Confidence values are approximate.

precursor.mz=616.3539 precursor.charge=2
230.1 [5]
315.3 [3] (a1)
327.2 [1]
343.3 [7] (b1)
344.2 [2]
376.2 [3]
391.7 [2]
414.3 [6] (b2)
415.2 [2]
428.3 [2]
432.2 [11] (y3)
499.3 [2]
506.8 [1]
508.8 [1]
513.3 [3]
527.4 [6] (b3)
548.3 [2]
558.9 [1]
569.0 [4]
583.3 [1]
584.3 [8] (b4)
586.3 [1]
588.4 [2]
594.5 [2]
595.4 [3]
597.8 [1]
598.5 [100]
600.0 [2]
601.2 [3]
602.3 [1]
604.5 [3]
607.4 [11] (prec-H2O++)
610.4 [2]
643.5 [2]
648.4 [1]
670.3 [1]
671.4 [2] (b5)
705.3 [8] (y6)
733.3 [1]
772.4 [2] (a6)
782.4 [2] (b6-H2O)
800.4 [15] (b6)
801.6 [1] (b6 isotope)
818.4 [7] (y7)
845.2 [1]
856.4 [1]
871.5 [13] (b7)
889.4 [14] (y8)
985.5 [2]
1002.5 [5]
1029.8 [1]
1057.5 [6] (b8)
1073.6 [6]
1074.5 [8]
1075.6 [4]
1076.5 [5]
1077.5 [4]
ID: (tmt)-LALGSEAWR
Reliability: almost certain, 99%
Chemical formula: C53[13C]4H91N14[15N]O15; Calculated monoisotopic mass: 1230.6924 Da; Mass error: +0.7 ppm; Share of listed intensity explained: 39%; Cleavages seen: 8 of 8; From protein: E3 ubiquitin-protein ligase RNF26 (RNF26, Q9BY78); Residues: 280-288; Species: Homo sapiens; Order taken from the database: none

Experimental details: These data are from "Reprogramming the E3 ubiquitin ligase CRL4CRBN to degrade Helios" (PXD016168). The sample was sourced from Homo sapiens. Digestion was done with trypsin. Fragment spectra were generated by CID and measured on Orbitrap Fusion Lumos. Low-resolution MS/MS; allow 0.5 m/z on fragment masses.